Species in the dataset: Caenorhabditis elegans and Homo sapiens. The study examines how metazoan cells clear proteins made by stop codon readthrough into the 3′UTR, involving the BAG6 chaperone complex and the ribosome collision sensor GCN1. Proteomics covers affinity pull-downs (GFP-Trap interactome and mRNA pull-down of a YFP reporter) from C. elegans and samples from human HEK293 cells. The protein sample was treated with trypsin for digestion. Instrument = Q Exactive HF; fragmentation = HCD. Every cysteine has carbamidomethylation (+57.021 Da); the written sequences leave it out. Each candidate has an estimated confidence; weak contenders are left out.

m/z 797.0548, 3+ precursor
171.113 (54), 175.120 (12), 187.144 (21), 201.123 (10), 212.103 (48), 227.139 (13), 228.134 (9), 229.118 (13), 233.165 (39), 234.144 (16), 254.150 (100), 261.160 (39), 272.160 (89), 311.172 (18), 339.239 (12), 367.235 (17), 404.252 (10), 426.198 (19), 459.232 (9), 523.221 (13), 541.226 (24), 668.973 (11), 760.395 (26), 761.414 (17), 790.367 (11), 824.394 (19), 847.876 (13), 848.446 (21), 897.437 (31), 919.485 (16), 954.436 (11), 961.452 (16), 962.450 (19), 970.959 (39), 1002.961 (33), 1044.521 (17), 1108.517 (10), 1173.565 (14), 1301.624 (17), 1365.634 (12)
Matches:
#1 GITLPNVDDVQEFHSTINSM(ox)R - secure, 99%
Mods: oxidation on M20 | Monoisotopic mass: 2388.1380 Da | Precursor error: +1.9 ppm | Matched intensity: 70% | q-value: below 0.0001 | Source protein: Myosin-11 (nmy-1, Q20641) | Protein positions: 321-341 | Species: Caenorhabditis elegans | Order not fixed by the main ion series: G1-I2, N6-V7, D9-V10, Q11-E12, S15-M20
Peak assignments: b2 at 171.113, y1 at 175.120, int PN at 212.103, int VQ at 228.134, b3-H2O at 254.150, b3 at 272.160, int PNV at 311.172, b4-H2O at 367.235, int PNVD at 426.198, y4-CH4SO at 459.232, int PNVDD at 541.226, y7-CH4SO at 760.395, y13^2+ at 790.367, y7 at 824.394, y14^2+ at 847.876, y16^2+ at 954.436, y8 at 961.452, y8 13C at 962.450, y17-CH4SO^2+ at 970.959, y17^2+ at 1002.961, y9-CH4SO at 1044.521, y9 at 1108.517, y10-CH4SO at 1173.565, y11-CH4SO at 1301.624, y11 at 1365.634